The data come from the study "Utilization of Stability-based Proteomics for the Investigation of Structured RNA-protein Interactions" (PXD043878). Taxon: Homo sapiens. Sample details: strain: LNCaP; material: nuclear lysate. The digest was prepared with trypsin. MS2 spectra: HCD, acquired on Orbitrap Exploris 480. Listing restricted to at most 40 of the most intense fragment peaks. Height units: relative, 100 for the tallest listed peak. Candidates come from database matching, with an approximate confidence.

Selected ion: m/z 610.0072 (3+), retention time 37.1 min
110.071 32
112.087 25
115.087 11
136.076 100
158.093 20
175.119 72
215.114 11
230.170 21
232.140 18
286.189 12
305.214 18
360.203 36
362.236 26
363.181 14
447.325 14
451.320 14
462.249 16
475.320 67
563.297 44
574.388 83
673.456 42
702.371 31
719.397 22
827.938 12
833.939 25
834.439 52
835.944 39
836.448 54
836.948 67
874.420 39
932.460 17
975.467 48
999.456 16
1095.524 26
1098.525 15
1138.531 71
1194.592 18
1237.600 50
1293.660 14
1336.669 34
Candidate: (tmtpro)-GIVVYTGDRTVMGR
Match probability: 0.99
Modifications: a TMTpro tag on the N-terminus | Elemental formula: C73[13C]7H135N21[15N]2O23S | Calculated mass: 1826.9997 Da | Error: +0.0 ppm | Explained intensity: 67% | Protein match: Sodium/potassium-transporting ATPase subunit alpha-1 (ATP1A1, P05023) | Species: Homo sapiens | Precursor neutral mass: 1827.000 Da | Order not fixed by the main ion series: Y5-D8
Peak identities:
* 136.076 = Imm-Y
* 574.388 = b3
* 175.119 = y1
* 1138.531 = y10-NH3
* 475.320 = b2
* 1237.600 = y11-NH3
* 975.467 = y9-NH3
* 563.297 = y5
* 673.456 = b4
* 874.420 = y8-NH3
* 360.203 = y6 2+
* 1336.669 = y12-NH3
* 702.371 = y6-NH3
* 362.236 = b1
* 112.087 = Imm-R-NH3
* 719.397 = y6
* 158.093 = y1-NH3
* 305.214 = whole tag
* 232.140 = y2
* 462.249 = y4
* 363.181 = y3
* 447.325 = a2
* 215.114 = y2-NH3